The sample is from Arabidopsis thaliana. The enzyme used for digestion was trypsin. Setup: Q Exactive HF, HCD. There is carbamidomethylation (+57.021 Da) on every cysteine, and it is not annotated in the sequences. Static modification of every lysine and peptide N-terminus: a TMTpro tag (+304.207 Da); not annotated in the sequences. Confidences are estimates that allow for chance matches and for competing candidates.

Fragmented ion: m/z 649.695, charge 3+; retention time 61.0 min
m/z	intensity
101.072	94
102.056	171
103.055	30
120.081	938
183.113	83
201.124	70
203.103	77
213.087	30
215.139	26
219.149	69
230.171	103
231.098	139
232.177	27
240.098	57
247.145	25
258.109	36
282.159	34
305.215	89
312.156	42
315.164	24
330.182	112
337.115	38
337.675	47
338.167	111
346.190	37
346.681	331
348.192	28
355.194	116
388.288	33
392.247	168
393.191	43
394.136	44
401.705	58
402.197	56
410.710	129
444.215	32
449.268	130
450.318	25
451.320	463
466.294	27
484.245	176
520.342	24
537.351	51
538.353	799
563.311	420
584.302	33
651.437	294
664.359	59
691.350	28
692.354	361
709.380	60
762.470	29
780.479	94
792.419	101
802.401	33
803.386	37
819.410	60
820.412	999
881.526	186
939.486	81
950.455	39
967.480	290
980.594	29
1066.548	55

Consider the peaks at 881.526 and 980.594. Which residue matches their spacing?
The difference is 99.068, which corresponds to valine (V), residue mass 99.068.

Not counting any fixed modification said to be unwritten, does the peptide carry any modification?
No, none.

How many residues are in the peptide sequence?
12 residues long.

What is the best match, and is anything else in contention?
SGNEQFVTELSK (99%)

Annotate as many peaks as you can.
101.072 -> imm(Q); 102.056 -> imm(E); 120.081 -> imm(F); 183.113 -> internal-VT-H2O; 201.124 -> internal-VT; 203.103 -> internal-TE-CO; 213.087 -> internal-TE-H2O; 219.149 -> internal-FV-CO; 231.098 -> internal-TE; 240.098 -> internal-EQ-H2O; 247.145 -> internal-FV; 258.109 -> internal-EQ; 305.215 -> intact tag; 330.182 -> internal-FVT-H2O; 348.192 -> internal-FVT; 392.247 -> b1+; 449.268 -> b2+; 451.320 -> y1+; 520.342 -> y2-H2O+; 538.353 -> y2+; 563.311 -> b3+; 651.437 -> y3+; 664.359 -> a4+; 692.354 -> b4+; 762.470 -> y4-H2O+; 780.479 -> y4+; 792.419 -> a5+; 802.401 -> b5-H2O+; 803.386 -> b5-NH3+; 820.412 -> b5+; 881.526 -> y5+; 939.486 -> a6+; 950.455 -> b6-NH3+; 967.480 -> b6+; 980.594 -> y6+; 1066.548 -> b7+

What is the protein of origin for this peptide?
Dolichyl-diphosphooligosaccharide--protein glycosyltransferase 48 kDa subunit (OST48, Q944K2), residues 272 to 283 (not unique: other genes encoding it, 1).

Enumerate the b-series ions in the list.
b1, b2, b3, b4, b5, b6 and b7.